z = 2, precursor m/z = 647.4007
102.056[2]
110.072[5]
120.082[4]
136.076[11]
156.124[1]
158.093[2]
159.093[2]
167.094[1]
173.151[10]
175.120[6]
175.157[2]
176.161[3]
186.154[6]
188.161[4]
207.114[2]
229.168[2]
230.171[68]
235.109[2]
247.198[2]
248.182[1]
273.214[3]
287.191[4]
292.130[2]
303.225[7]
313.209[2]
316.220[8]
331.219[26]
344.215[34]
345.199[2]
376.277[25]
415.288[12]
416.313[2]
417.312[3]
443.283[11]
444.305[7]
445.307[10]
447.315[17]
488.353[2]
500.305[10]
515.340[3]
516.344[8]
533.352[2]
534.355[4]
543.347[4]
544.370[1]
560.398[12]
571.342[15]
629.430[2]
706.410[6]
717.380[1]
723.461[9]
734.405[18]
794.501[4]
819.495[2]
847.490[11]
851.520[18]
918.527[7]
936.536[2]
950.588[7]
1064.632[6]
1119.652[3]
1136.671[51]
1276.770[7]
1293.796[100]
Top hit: (+229.16)-NVGAYLAK(+229.16) - 99%
Molecular formula: C54[13C]8H102N12[15N]2O15
Calculated mass: 1292.7858 Da
Cleavages seen: 7 of 7
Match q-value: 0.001
Order not shown by the fragments: none
What each peak is: 136.076 Imm-Y; 230.171 cleaved tag; 292.130 internal-GAY; 316.220 a1; 344.215 b1; 376.277 y1; 415.288 a2; 443.283 b2; 447.315 y2; 500.305 b3; 543.347 a4; 560.398 y3; 571.342 b4; 706.410 a5; 717.380 b5-NH3; 723.461 y4; 734.405 b5; 794.501 y5; 819.495 a6; 847.490 b6; 851.520 y6; 918.527 b7; 950.588 y7; 1293.796 prec

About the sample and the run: Sample: Cupriavidus necator H16. Digested with trypsin. The instrument in this experiment was Q Exactive. Fragment m/z values are singly charged equivalents where a charge could be assigned, and as recorded otherwise.